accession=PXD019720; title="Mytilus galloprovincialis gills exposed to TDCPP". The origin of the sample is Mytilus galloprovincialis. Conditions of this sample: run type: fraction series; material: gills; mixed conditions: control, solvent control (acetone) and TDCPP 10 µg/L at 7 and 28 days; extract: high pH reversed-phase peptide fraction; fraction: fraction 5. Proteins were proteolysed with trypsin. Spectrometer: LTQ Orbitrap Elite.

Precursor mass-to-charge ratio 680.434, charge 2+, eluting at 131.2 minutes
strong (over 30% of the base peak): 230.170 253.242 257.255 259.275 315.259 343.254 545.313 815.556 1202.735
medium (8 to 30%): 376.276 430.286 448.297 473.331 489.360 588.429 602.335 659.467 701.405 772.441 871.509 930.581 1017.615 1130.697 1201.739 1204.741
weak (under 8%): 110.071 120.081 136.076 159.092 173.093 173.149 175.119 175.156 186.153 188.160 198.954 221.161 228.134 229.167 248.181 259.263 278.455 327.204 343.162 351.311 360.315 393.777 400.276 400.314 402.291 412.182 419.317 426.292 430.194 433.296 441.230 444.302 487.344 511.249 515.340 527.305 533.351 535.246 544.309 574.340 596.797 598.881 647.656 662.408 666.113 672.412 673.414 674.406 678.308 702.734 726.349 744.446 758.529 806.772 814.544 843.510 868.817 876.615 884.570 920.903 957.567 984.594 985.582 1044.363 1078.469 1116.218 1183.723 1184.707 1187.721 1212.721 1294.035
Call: (tmt)-LSN(deam)GVAVLK(tmt), probability 99%
Cleavages seen: 8 of 8
Source protein: Chaperonin GroEL (MGAL_10B065034, A0A8B6GSX9)
Location: 395-403
Taxon: Mytilus galloprovincialis
Order not shown by the fragments: none
Assignments: 228.134 is internal GVA; 230.170 is cleaved tag; 315.259 is a1; 327.204 is internal GVAV; 343.162 is internal N(deam)GVA; 343.254 is b1; 376.276 is y1; 402.291 is a2; 430.286 is b2; 489.360 is y2; 527.305 is b3-H2O; 545.313 is b3; 574.340 is a4; 588.429 is y3; 602.335 is b4; 659.467 is y4; 673.414 is a5; 701.405 is b5; 744.446 is a6; 758.529 is y5; 772.441 is b6; 815.556 is y6; 843.510 is a7; 871.509 is b7; 930.581 is y7; 984.594 is b8; 1017.615 is y8